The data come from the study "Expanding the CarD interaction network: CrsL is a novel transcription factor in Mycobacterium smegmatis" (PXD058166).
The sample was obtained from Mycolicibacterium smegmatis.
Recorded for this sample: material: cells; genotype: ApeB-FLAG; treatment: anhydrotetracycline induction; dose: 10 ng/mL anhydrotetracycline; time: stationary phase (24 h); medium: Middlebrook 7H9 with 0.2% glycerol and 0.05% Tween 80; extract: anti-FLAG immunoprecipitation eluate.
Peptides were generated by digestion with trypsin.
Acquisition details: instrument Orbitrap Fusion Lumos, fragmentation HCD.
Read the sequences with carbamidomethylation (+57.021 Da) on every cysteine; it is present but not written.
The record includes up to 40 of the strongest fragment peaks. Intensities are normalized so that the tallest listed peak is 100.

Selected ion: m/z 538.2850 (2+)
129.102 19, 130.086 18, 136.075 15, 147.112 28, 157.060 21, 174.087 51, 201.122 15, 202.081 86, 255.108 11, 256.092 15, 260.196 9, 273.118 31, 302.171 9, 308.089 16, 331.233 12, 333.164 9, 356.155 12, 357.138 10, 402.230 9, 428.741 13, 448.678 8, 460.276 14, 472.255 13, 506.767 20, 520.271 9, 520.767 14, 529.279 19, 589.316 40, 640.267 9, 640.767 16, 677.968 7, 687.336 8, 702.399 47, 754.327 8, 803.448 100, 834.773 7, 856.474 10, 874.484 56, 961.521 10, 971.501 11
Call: NSATLEEAIK, 99%
Modified residues: none
Chemical formula: C45H78N12O18
Theoretical neutral mass: 1074.5557 Da
Bond coverage: 9 of 9
Precursor neutral mass: 1074.555 Da
Peak identities: 129.102 y1-H2O | 130.086 y1-NH3 | 147.112 y1 | 174.087 a2 | 202.081 b2 | 255.108 b3-H2O | 256.092 b3-NH3 | 260.196 y2 | 273.118 b3 | 331.233 y3 | 356.155 b4-H2O | 357.138 b4-NH3 | 402.230 y7^2+ | 428.741 y8-H2O^2+ | 460.276 y4 | 472.255 y9-H2O^2+ | 529.279 parent-H2O^2+ | 589.316 y5 | 702.399 y6 | 803.448 y7 | 856.474 y8-H2O | 874.484 y8 | 961.521 y9